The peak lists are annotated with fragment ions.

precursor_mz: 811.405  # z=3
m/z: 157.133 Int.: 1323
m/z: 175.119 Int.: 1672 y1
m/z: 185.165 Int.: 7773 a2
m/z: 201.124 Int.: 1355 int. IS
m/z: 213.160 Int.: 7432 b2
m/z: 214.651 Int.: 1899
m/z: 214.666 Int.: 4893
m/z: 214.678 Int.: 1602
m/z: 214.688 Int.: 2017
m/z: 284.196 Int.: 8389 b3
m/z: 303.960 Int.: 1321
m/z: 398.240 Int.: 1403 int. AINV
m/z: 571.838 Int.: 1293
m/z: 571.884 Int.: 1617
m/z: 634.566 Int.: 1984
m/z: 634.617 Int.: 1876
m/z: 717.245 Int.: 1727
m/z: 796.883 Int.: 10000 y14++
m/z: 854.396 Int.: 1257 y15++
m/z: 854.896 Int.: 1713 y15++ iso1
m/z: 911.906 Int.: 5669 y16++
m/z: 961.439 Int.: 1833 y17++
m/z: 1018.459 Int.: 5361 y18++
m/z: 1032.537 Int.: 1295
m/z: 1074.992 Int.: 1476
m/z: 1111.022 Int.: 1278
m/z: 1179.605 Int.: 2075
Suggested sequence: VIAINVDDPDAANYKDISDVER, probable
Modifications: none | Molecular formula: C104H166N28O39 | Theoretical neutral mass: 2431.1867 Da | Backbone bonds with an ion: 8 of 21 | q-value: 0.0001 | Measured neutral mass: 2431.193 Da

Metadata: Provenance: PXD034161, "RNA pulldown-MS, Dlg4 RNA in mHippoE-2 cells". Sample source (organism): Mus musculus. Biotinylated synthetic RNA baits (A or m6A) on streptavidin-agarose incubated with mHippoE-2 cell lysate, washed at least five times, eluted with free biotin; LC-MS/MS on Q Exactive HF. Conditions of this sample: strain: mHippoE-2; material: hippocampal cell line lysate; extract: RNA pulldown, streptavidin-agarose, biotin elution. Protein cleavage by trypsin. Which instrument? Q Exactive HF.